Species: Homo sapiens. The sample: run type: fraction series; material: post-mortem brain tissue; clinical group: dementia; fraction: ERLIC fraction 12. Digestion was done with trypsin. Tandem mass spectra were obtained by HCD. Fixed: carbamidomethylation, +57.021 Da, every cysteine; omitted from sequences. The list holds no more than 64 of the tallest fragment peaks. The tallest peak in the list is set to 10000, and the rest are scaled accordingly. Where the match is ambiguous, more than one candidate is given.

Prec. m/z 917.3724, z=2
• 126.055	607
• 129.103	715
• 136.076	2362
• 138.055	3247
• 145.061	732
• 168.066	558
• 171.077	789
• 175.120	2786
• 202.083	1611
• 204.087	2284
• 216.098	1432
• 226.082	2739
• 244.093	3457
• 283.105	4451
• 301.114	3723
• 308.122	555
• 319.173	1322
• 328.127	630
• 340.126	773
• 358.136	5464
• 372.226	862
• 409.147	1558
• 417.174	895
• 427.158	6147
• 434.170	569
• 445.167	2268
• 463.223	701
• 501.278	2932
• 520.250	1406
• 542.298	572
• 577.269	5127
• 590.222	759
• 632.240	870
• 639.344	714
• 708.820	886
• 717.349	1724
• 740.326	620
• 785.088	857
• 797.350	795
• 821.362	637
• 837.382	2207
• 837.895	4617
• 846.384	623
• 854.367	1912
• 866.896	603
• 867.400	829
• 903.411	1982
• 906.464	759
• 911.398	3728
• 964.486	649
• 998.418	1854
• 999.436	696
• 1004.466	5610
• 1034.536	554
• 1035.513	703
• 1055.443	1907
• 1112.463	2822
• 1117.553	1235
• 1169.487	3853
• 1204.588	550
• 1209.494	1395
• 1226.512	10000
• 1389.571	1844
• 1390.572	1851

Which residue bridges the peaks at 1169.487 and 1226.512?
Difference 57.025, in line with glycine (G) (residue mass 57.021).

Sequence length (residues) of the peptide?
The peptide has 23 residues.

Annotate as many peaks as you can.
175.120 = y1 | 319.173 = y3 | 463.223 = y5 | 520.250 = y6 | 577.269 = y7 | 740.326 = y8 | 797.350 = y9 | 854.367 = y10 | 911.398 = y11 | 998.418 = y12 | 1055.443 = y13 | 1112.463 = y14 | 1169.487 = y15 | 1226.512 = y16 | 1389.571 = y17 | 244.093 = b3 | 301.114 = b4 | 358.136 = b5 | 445.167 = b6 | 1209.494 = y16-NH3 | 226.082 = b3-H2O | 283.105 = b4-H2O | 340.126 = b5-H2O | 427.158 = b6-H2O | 590.222 = b7-H2O | 216.098 = a3 | 417.174 = a6 | 145.061 = int. GS | 202.083 = int. GSG | 308.122 = int. GSY | 136.076 = imm. Y | 1390.572 = y17 iso1

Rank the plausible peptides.
[Acetyl]-GGSGGSYGGGGSGGGYGGGSGSR [99%]

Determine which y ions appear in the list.
y1, y3, y5, y6, y7, y8, y9, y10, y11, y12, y13, y14, y15, y16 and y17.

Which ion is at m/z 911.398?
It is y11 at m/z 911.398: the last 11 residues (GGGYGGGSGSR), charge 1+.